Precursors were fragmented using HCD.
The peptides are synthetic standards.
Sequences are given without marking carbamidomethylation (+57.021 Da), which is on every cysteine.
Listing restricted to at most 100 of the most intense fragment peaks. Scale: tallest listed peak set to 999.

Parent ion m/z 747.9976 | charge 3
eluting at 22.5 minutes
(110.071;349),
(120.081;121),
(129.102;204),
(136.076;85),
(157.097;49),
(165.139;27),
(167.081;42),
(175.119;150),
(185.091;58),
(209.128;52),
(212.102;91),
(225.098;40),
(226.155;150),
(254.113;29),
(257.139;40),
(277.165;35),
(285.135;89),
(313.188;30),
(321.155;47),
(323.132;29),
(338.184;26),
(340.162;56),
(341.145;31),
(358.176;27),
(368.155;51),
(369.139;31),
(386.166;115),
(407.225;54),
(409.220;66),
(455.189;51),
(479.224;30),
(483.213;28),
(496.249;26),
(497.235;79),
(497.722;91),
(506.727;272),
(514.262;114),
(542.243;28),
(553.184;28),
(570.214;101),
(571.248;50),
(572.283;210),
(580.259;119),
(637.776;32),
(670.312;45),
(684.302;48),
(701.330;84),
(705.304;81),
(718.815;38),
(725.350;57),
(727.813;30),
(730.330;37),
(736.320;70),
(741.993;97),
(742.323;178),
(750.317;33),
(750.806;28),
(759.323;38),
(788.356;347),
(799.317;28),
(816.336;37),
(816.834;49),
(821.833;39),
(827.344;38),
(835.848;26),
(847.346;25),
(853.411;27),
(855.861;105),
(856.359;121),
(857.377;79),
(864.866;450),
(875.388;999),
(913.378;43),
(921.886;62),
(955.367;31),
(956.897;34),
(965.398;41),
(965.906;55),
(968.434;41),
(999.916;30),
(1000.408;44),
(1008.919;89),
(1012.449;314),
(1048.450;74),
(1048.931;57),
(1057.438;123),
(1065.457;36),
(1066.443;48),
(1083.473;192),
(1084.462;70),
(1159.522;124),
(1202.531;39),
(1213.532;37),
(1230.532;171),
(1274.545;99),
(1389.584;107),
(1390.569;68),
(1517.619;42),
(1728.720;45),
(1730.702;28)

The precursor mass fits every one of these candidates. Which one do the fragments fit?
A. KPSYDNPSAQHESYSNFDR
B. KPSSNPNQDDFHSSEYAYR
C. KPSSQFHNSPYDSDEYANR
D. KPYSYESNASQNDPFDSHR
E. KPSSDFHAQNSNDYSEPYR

B (KPSSNPNQDDFHSSEYAYR).

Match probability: 0.99
Peak identities: 110.071 = imm. H; 120.081 = imm. F; 136.076 = imm. Y; 157.097 = b3^2+; 167.081 = int(PS-18); 175.119 = y1; 185.091 = int(PS); 209.128 = b2-17; 212.102 = int(NP); 225.098 = int(HS); 226.155 = b2; 257.139 = int(FH-28); 285.135 = int(FH); 313.188 = b3; 321.155 = y2-17; 338.184 = y2; 340.162 = int(PNQ); 386.166 = y6-17^2+; 409.220 = y3; 455.189 = int(PNQD); 496.249 = b5-18; 497.235 = b5-17; 497.722 = y8-18^2+; 506.727 = y8^2+; 514.262 = b5; 542.243 = b10^2+; 570.214 = int(PNQDD); 571.248 = y9-18^2+; 572.283 = y4; 580.259 = y9^2+; 637.776 = y10^2+; 684.302 = b12^2+; 701.330 = y5; 705.304 = y18^3+; 718.815 = b13-18^2+; 725.350 = b7; 727.813 = b13^2+; 741.993 = prec-18^3+; 742.323 = prec-17^3+; 750.317 = y12-18^2+; 750.806 = y12-17^2+; 759.323 = y12^2+; 788.356 = y6; 816.336 = y13^2+; 816.834 = y13^2+ iso1; 827.344 = b15-17^2+; 835.848 = b15^2+; 853.411 = b8; 855.861 = y14-18^2+; 856.359 = y14-17^2+; 857.377 = y7-18; 864.866 = y14^2+; 875.388 = y7; 913.378 = y15-17^2+; 921.886 = y15^2+; 956.897 = y16-17^2+; 965.398 = y16^2+; 965.906 = y16^2+ iso1; 968.434 = b9; 999.916 = y17-18^2+; 1000.408 = y17-17^2+; 1008.919 = y17^2+; 1012.449 = y8; 1048.450 = y18-18^2+; 1048.931 = y18-17^2+; 1057.438 = y18^2+; 1065.457 = b10-18; 1066.443 = b10-17; 1083.473 = b10; 1159.522 = y9; 1213.532 = b11-17; 1230.532 = b11; 1274.545 = y10; 1389.584 = y11; 1517.619 = y12; 1728.720 = y14